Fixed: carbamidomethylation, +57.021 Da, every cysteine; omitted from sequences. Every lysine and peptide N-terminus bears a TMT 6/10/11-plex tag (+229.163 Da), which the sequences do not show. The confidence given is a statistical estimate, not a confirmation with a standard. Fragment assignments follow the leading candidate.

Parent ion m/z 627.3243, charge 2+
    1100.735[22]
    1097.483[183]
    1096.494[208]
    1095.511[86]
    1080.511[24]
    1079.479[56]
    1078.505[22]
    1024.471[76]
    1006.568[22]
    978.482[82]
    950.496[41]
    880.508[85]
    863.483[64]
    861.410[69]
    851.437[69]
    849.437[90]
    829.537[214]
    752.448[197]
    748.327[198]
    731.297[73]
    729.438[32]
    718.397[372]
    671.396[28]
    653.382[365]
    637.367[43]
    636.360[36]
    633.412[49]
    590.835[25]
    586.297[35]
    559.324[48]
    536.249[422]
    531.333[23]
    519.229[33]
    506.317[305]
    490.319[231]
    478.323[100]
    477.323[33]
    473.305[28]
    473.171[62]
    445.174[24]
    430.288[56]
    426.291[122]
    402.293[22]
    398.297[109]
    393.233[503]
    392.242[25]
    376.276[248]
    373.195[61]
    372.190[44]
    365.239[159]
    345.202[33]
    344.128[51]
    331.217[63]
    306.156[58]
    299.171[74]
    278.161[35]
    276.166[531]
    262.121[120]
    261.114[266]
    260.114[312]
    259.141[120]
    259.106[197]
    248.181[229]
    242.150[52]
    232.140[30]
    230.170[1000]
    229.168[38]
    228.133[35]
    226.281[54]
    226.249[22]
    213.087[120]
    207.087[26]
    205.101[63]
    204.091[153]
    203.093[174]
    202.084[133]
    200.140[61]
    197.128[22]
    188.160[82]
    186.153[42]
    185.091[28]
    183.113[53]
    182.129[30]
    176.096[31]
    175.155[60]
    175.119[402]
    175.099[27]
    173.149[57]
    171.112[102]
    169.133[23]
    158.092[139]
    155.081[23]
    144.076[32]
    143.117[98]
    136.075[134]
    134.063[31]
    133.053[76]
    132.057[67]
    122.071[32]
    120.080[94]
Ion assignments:
y1 +R	175.12
y2 +T	276.17
y4 +ME	536.25
y6 +PD	748.33
y7 +I	861.41
b1 +Y	393.23
b2 +I	506.32
b4 +PD	718.40
b5 +M	849.44
b6 +E	978.48
y1-17	158.09
y2-17	259.14
y4-17^2	260.11
y6-17	731.30
a1	365.24
a2	478.32
int(PDM)	344.13
int(PDME)	473.17
immonium Y	136.08
cleaved tag	230.17
Shortlist:
#1 YIPDMETR, 99%
Modifications: only the fixed ones; Chemical formula: C52[13C]4H89N12[15N]O17S; Theoretical neutral mass: 1252.6325 Da; Error: +1.3 ppm; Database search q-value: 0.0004; Protein match: Eukaryotic translation initiation factor 2-alpha kinase 3 (EIF2AK3, Q9NZJ5); Location: 268-275; Organism: Homo sapiens; Neutral mass: 1252.634 Da

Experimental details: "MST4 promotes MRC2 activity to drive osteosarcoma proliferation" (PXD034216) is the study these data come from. Source organism: Homo sapiens. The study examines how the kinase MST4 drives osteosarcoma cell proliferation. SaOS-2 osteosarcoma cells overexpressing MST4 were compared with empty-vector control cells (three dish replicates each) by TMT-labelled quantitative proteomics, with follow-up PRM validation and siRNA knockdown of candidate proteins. The sample: strain: SaOS-2; material: osteosarcoma cells; tmt mix: MST4 overexpression and empty vector control, three replicates each. Proteins were cut into peptides with trypsin. Run on Orbitrap Fusion, fragmented with HCD.